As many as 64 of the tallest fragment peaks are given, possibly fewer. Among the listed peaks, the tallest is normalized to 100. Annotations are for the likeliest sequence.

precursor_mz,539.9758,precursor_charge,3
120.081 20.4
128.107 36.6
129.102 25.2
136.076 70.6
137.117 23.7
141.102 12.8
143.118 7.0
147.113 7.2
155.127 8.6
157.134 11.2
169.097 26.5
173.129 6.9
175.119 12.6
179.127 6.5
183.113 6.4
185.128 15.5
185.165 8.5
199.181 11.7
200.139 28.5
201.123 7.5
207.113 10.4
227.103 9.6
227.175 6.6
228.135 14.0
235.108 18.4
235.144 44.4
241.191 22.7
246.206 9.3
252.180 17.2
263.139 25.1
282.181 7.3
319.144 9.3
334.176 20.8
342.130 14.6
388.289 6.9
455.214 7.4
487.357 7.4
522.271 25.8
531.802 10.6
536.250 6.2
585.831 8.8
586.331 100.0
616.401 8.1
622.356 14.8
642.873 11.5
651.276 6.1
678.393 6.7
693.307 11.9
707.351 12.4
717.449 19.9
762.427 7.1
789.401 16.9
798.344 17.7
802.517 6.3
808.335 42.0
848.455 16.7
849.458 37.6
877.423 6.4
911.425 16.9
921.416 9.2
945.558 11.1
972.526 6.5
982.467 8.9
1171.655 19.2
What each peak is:
m/z 155.127: y1 +K[+8.0142]
m/z 252.180: y2 +P
m/z 388.289: y3 +K[+8.0142]
m/z 487.357: y4 +V
m/z 616.401: y5 +E
m/z 717.449: y6 +T
m/z 945.558: y8 +DI
m/z 1171.655: y10 +PE
m/z 586.331: y10^2+
m/z 642.873: y11^2+ +L
m/z 678.393: y12^2+ +A
m/z 263.139: b2 +VY
m/z 334.176: b3 +A
m/z 137.117: y1-H2O
m/z 235.144: a2
m/z 282.181: internal-ALP
m/z 342.130: internal-PED
m/z 455.214: internal-LPED
m/z 136.076: imm. Y
Leading candidate: VYALPEDITEVK[+8.0142]PK[+8.0142] (confident)
Calculated monoisotopic mass: 1616.8996 Da
Mass error: +3.7 ppm
Bonds covered: 10 of 13
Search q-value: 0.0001

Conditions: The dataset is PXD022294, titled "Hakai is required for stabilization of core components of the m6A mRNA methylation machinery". The origin of the sample is Drosophila melanogaster. Experimental condition: strain: S2R+; material: cells; silac mix: Hakai knockdown (heavy) vs lacZ control knockdown (light), forward. Protease: trypsin. Tandem mass spectra were obtained on Q Exactive Plus by means of HCD fragmentation.